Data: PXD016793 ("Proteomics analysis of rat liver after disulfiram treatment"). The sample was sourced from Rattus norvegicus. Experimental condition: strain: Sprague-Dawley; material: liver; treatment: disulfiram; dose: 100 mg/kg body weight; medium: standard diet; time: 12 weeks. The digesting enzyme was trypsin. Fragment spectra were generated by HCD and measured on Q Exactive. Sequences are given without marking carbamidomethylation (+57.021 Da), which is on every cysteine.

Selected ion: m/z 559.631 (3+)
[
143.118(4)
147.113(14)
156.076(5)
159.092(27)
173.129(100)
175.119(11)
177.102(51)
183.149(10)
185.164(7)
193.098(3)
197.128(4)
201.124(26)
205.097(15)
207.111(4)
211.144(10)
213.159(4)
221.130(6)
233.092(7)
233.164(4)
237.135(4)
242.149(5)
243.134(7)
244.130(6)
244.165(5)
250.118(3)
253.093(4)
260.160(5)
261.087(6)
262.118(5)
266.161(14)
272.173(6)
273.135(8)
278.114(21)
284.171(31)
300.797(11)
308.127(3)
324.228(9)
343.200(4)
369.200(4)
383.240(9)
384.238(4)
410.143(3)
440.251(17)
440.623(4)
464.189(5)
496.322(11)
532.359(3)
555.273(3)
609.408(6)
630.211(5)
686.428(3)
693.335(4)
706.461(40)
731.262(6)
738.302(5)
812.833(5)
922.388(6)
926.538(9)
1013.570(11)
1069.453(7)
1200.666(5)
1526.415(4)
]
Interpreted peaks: y1+ at 147.113, y2+ at 284.171, y3+ at 383.240, y4+ at 496.322, y5+ at 609.408, y6+ at 706.461, y8+ at 926.538, y9+ at 1013.570, b2+ at 201.124, y2-H2O+ at 266.161, a2+ at 173.129, int PL-CO at 183.149, int LV-CO at 185.164, int PL at 211.144, int LV at 213.159, int VH at 237.135, int YN-CO at 250.118, int YN at 278.114, int PLL at 324.228, int YNW at 464.189, imm W at 159.092
Candidate: TVYNWSGYPLLVHK
Reliability: 0.99
Mods: none | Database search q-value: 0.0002 | Precursor neutral mass: 1675.871 Da | Residues the ladder does not order: T1-V2, Y3-W5, G7-Y8